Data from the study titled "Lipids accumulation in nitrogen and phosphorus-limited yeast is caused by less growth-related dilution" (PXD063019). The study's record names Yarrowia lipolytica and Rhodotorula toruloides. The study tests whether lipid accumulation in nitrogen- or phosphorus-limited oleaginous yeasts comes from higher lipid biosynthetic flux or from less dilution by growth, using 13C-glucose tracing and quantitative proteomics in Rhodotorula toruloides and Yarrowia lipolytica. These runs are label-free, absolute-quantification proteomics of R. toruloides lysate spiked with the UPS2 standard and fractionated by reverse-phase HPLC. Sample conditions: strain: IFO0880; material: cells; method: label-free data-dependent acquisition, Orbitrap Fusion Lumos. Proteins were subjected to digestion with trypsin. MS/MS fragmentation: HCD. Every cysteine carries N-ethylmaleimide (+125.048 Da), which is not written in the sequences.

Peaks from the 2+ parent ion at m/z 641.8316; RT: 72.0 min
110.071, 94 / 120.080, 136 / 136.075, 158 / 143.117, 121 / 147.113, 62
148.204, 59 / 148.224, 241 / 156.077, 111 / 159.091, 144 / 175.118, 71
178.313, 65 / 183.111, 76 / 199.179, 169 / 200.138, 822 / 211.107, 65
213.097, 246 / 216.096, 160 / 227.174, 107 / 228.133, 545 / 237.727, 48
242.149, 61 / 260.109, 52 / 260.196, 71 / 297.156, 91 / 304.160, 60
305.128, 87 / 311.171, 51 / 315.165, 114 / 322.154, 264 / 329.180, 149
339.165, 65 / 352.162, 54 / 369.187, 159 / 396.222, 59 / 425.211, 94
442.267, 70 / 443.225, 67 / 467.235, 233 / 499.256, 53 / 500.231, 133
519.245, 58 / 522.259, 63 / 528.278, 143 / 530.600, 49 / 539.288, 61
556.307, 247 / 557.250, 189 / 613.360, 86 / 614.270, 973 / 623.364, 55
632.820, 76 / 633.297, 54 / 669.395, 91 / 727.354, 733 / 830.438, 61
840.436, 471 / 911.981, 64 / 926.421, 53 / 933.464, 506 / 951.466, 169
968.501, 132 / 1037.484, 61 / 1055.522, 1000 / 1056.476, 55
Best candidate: NLSQLIGGMGVGH, high
Modified residues: none
Chemical formula: C54H91N17O17S
Matched intensity: 68%
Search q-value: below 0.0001
Measured neutral mass: 1281.649 Da
Stretches of unproven order: N1-L2, G10-V11
Interpreted peaks:
ion	m/z
y1+	156.077
y2+	213.097
y4+	369.187
y5+	500.231
y6+	557.250
y7+	614.270
y8+	727.354
y9+	840.436
y10+	968.501
y11+	1055.522
b2+	228.133
b3+	315.165
b4+	443.225
b5+	556.307
b6+	669.395
y10-NH3+	951.466
b2-NH3+	211.107
b3-H2O+	297.156
b4-H2O+	425.211
b5-NH3+	539.288
a2+	200.138
precursor-H2O++	632.820
internal LI-CO	199.179
internal SQ	216.096
internal LI	227.174
internal QL	242.149
internal LSQ-H2O	311.171
internal LSQ	329.180
internal LSQL	442.267
imm. H	110.071